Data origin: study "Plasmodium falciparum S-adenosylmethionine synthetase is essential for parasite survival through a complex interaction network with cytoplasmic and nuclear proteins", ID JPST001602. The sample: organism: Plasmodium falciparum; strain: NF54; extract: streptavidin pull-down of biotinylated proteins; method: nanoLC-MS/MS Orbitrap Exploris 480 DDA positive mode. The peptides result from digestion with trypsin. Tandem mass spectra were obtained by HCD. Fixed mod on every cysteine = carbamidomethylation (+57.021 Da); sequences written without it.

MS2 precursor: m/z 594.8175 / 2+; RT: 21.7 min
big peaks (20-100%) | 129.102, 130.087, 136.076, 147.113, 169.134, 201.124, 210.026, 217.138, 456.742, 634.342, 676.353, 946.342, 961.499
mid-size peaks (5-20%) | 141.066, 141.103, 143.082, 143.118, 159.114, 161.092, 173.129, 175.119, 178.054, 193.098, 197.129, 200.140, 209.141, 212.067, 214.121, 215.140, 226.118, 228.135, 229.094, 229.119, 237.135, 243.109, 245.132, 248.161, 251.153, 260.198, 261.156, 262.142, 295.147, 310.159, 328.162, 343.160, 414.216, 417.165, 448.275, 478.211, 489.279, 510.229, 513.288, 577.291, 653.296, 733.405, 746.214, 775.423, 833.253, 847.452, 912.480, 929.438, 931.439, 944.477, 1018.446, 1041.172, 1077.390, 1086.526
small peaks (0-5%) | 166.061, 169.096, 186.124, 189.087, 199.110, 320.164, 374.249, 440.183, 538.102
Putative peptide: YIHVSAEEIK (confidence 0.98)
Modified residues: none | Calculated mass: 1187.6186 Da | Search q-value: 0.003 | Neutral mass: 1187.620 Da
Labelled peaks:
* 129.10 = y(1)-H2O
* 130.09 = y(1)-NH3
* 136.08 = imm(Y)
* 147.11 = y(1)
* 260.20 = y(2)
* 414.22 = b(3)
* 417.17 = internal-SAEE
* 456.74 = y(8)++
* 513.29 = b(4)
* 676.35 = y(6)
* 775.42 = y(7)
* 912.48 = y(8)
* 929.44 = b(8)